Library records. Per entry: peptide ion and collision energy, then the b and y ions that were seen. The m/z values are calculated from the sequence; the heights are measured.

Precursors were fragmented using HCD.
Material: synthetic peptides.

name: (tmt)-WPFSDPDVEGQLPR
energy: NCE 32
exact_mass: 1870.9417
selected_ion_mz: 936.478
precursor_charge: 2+
mz: [175.119, 272.172, 385.256, 416.250, 513.314, 570.336, 660.371, 699.378, 728.857, 747.403, 798.447, 862.430, 913.474, 1010.527, 1074.509, 1125.553, 1173.578, 1212.585, 1302.620, 1359.654, 1456.707, 1487.700, 1600.785]
relInt: [2.0, 7.0, 3.0, 88.0, 2.0, 21.0, 4.0, 3.0, 5.0, 3.0, 32.0, 52.0, 1.0, 100.0, 12.0, 4.0, 3.0, 6.0, 4.0, 4.0, 53.0, 2.0, 2.0]
ann: ["y1", "y2", "y3", "b1", "y4", "y5", "b3", "y6", "y13++", "b4", "y7", "b5", "y8", "y9", "b7", "y10", "b8", "y11", "b9", "y12", "y13", "b11", "b12"]

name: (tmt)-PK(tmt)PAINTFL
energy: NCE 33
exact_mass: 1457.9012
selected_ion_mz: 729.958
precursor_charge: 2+
mz: [279.170, 380.218, 426.789, 483.331, 540.352, 590.876, 664.411, 684.481, 775.435, 852.571, 965.655, 1079.698, 1180.745]
relInt: [9.0, 1.0, 15.0, 26.0, 59.0, 100.0, 52.0, 12.0, 5.0, 6.0, 7.0, 8.0, 4.0]
ann: ["y2", "y3", "b4++", "b5++", "b6++", "b7++", "b8++", "b2", "y7", "b4", "b5", "b6", "b7"]

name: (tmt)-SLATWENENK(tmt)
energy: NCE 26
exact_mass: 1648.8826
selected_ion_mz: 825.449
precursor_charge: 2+
mz: [317.202, 376.276, 430.286, 490.319, 501.323, 602.371, 619.361, 667.351, 733.404, 788.450, 862.447, 917.493, 1031.536, 1048.526, 1149.574, 1160.578, 1220.611, 1274.621, 1333.695]
relInt: [61.0, 43.0, 78.0, 70.0, 100.0, 82.0, 23.0, 3.0, 74.0, 39.0, 67.0, 60.0, 20.0, 69.0, 73.0, 39.0, 58.0, 18.0, 27.0]
ann: ["b1", "y1", "b2", "y2", "b3", "b4", "y3", "y9++", "y4", "b5", "y5", "b6", "b7", "y6", "y7", "b8", "y8", "b9", "y9"]

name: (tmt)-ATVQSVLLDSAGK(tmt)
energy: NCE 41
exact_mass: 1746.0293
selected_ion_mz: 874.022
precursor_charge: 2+
mz: [301.207, 376.276, 402.255, 410.242, 433.297, 501.323, 504.334, 591.366, 629.382, 706.393, 716.414, 815.482, 819.477, 928.567, 932.561, 1031.630, 1041.651, 1118.662, 1156.677, 1243.710, 1246.720, 1345.789, 1446.837]
relInt: [71.0, 34.0, 100.0, 2.0, 45.0, 54.0, 22.0, 74.0, 62.0, 26.0, 63.0, 31.0, 20.0, 19.0, 18.0, 5.0, 5.0, 8.0, 9.0, 2.0, 3.0, 1.0, 1.0]
ann: ["b1", "y1", "b2", "y6++", "y2", "b3", "y3", "y4", "b4", "y5", "b5", "b6", "y6", "b7", "y7", "y8", "b8", "y9", "b9", "b10", "y10", "y11", "y12"]

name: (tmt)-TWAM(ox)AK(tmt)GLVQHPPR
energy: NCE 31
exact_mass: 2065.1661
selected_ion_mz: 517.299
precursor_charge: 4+
mz: [175.119, 185.116, 253.645, 272.172, 331.218, 369.224, 452.262, 506.283, 517.297, 566.657, 582.336, 588.334, 610.847, 630.891, 631.359, 634.342, 667.389, 716.923, 733.410, 735.370, 780.952, 903.516]
relInt: [3.5, 1.8, 1.2, 0.9, 0.6, 10.0, 0.3, 4.7, 100.0, 1.2, 1.2, 1.8, 4.7, 0.6, 0.9, 2.7, 3.8, 2.7, 1.5, 0.3, 4.7, 0.6]
ann: ["y1", "y3++", "y4++", "y2", "b1", "y3", "y8++", "y4", "b2", "b11+++", "b6++", "b3", "b7++", "y9++", "b13+++", "y5", "b8++", "b9++", "y6", "b4", "b10++", "y8"]

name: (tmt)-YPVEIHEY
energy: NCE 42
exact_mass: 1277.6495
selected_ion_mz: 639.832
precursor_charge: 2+
mz: [182.081, 393.234, 448.183, 484.774, 490.286, 589.355, 718.397, 831.481]
relInt: [4.0, 73.0, 9.0, 1.0, 9.0, 26.0, 100.0, 19.0]
ann: ["y1", "b1", "y3", "b6++", "b2", "b3", "b4", "b5"]

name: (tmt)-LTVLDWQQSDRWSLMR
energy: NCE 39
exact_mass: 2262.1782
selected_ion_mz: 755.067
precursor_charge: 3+
mz: [175.119, 306.159, 343.254, 419.243, 424.732, 444.302, 506.276, 525.761, 543.370, 589.790, 656.454, 692.355, 746.859, 771.481, 786.423, 804.373, 848.456, 860.915, 879.462, 910.449, 922.978, 957.561, 960.973, 979.520, 1045.041, 1085.619, 1415.737]
relInt: [72.0, 8.0, 32.0, 6.0, 52.0, 26.0, 12.0, 2.0, 36.0, 2.0, 18.0, 18.0, 100.0, 94.0, 4.0, 2.0, 8.0, 4.0, 2.0, 4.0, 8.0, 8.0, 14.0, 6.0, 6.0, 4.0, 2.0]
ann: ["y1", "y2", "b1", "y3", "y6++", "b2", "y4", "y8++", "b3", "y9++", "b4", "y5", "y11++", "b5", "b11++", "y12++", "y6", "y13++", "b12++", "y14++", "b13++", "b6", "y15++", "b14++", "b15++", "b7", "b10"]

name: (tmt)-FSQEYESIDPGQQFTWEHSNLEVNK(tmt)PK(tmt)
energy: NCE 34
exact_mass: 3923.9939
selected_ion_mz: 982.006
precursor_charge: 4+
mz: [376.276, 377.239, 464.271, 472.818, 473.328, 522.352, 541.991, 586.874, 592.329, 643.416, 700.437, 721.372, 729.737, 743.953, 812.483, 830.586, 866.467, 877.004, 884.435, 944.629, 970.044, 1013.478, 1020.568, 1043.698, 1094.102, 1100.510, 1172.740, 1213.594, 1285.824, 1299.198, 1328.621, 1399.867, 1482.695, 1486.899, 1610.754]
relInt: [20.6, 11.1, 6.3, 6.3, 68.3, 11.1, 4.8, 6.3, 20.6, 6.3, 11.1, 61.9, 3.2, 28.6, 31.7, 7.9, 19.0, 20.6, 33.3, 15.9, 17.5, 39.7, 19.0, 14.3, 14.3, 42.8, 9.5, 19.0, 4.8, 6.3, 100.0, 7.9, 4.8, 9.5, 3.2]
ann: ["y1", "b1", "b2", "y4++", "y2", "y5++", "y10+++", "y6++", "b3", "y7++", "y8++", "b4", "y14+++", "y9++", "y10++", "y3", "y18+++", "y11++", "b5", "y4", "y12++", "b6", "y13++", "y5", "y14++", "b7", "y6", "b8", "y7", "y18++", "b9", "y8", "b11", "y9", "b12"]

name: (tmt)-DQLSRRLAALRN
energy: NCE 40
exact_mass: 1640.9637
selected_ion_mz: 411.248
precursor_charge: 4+
mz: [133.061, 289.162, 329.196, 345.197, 366.891, 390.579, 402.246, 414.249, 415.240, 433.265, 451.944, 473.256, 493.291, 528.823, 544.320, 585.351, 586.340, 620.870, 657.404, 673.372, 677.412]
relInt: [10.0, 7.0, 14.0, 100.0, 3.0, 8.0, 16.0, 15.0, 7.0, 12.0, 14.0, 61.0, 3.0, 2.0, 10.0, 4.0, 5.0, 3.0, 5.0, 1.0, 3.0]
ann: ["y1", "y2", "b6+++", "b1", "b7+++", "y10+++", "y3", "b9+++", "b5++", "y11+++", "b10+++", "b2", "b6++", "y9++", "y5", "b8++", "b3", "b9++", "y6", "b4", "b10++"]

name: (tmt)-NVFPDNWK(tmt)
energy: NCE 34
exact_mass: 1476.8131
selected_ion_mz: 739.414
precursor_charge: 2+
mz: [344.213, 376.276, 443.282, 444.742, 562.355, 590.350, 676.398, 687.403, 791.425, 802.430, 888.478, 916.473, 1035.546, 1102.552, 1134.615]
relInt: [47.0, 26.0, 66.0, 2.0, 29.0, 74.0, 59.0, 1.0, 6.0, 37.0, 100.0, 11.0, 42.0, 7.0, 16.0]
ann: ["b1", "y1", "b2", "y5++", "y2", "b3", "y3", "b4", "y4", "b5", "y5", "b6", "y6", "b7", "y7"]